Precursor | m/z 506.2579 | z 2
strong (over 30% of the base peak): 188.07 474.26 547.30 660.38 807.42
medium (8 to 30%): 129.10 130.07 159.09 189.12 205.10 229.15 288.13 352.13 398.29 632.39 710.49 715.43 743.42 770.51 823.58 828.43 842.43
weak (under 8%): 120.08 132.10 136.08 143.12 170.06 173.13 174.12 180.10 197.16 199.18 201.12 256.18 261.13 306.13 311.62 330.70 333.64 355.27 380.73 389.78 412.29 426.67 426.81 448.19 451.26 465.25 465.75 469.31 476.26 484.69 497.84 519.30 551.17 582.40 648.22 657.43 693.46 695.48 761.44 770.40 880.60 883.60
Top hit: RVYGALM(+15.99)W, confident, 99%
Modified residues: oxidation on M7; Chemical formula: C47H70N12O11S; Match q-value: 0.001; Residues whose order the peaks leave open: R1-V2, Y3-G4
Marked peaks: 205.10 (y1); 352.13 (y2); 256.18 (b2); 476.26 (b4); 547.30 (b5); 660.38 (b6); 330.70 (b6++); 807.42 (b7); 288.13 (y2-CH4SO); 743.42 (b7-CH4SO); 519.30 (a5); 632.39 (a6); 474.26 (p-CH4SO++); 136.08 (immonium Y); 159.09 (immonium W)

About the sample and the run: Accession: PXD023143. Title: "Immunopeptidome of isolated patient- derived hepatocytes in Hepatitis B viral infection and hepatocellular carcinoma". Material from Homo sapiens was analysed. Sample details: extract: HLA-I bound peptides (immunoprecipitation). The spectra come from peptides that were not subjected to protease digestion. Instrument: Orbitrap Fusion Lumos; fragmentation: HCD.